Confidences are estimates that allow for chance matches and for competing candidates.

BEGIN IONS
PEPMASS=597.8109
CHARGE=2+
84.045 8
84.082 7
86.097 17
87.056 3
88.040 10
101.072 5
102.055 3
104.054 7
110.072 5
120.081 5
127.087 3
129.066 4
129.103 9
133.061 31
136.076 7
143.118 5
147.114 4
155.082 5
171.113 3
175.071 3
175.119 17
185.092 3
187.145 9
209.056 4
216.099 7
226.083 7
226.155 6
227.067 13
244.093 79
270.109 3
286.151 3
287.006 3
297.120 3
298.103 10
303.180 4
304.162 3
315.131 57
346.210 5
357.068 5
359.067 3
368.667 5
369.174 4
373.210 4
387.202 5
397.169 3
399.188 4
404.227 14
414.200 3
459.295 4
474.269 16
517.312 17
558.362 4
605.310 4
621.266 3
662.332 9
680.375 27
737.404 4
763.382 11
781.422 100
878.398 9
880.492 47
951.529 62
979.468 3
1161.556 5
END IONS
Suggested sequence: DQAVTYLTQR (0.99)
Modifications: none | Formula: C51H83N15O18 | Calculated monoisotopic mass: 1193.6041 Da | Share of listed intensity explained: 71% | Bond coverage: 8 of 9 | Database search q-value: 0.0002 | From protein: Protein translocase subunit SecD (secD, A0A7H8UL54) | Position in protein: 187-196 | Precursor neutral mass: 1193.607 Da
Fragment ions: 84.045 imm. Q-NH3; 86.097 imm. L/I; 88.040 a1; 101.072 imm. Q; 136.076 imm. Y; 143.118 internal-AV-CO; 171.113 internal-AV; 175.119 y1; 216.099 a2; 226.083 b2-H2O; 227.067 b2-NH3; 244.093 b2; 286.151 y2-NH3; 297.120 b3-H2O; 298.103 b3-NH3; 303.180 y2; 315.131 b3; 387.202 y3-NH3; 397.169 b4-NH3; 404.227 y3; 414.200 b4; 517.312 y4; 680.375 y5; 781.422 y6; 880.492 y7; 951.529 y8

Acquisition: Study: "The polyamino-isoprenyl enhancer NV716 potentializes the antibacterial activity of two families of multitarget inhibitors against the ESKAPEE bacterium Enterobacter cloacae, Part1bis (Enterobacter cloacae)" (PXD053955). The sample analysed here came from Enterobacter cloacae. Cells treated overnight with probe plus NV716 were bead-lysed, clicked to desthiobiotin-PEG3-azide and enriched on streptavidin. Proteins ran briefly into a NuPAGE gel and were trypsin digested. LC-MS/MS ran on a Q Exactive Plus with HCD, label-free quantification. Conditions of this sample: strain: ATCC 23355; material: cell lysate; extract: streptavidin enrichment of click-labelled proteins. The digestion used trypsin. Instrument of acquisition: Q Exactive Plus. Fragment peaks have been charge-reduced to 1+ wherever their charge could be determined.